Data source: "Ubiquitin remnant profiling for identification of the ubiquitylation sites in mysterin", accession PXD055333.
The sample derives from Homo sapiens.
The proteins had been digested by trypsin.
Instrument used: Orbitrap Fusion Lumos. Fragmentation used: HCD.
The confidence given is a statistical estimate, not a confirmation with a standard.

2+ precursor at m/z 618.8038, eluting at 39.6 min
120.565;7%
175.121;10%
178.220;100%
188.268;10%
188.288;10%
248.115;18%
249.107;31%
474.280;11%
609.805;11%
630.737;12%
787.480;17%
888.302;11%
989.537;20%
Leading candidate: C(cam)SDSSLLGK(gg)R, 0.90
Mods: carbamidomethylation on C1 and a diglycine remnant of ubiquitin on K9 | Calculated monoisotopic mass: 1235.5928 Da | Precursor error: +0.2 ppm | Share of listed intensity explained: 26% | Backbone bonds with an ion: 4 of 9
Ions assigned:
ion	m/z
y1	175.121
y3	474.280
p-H2O++	609.805
y6	787.480
y8	989.537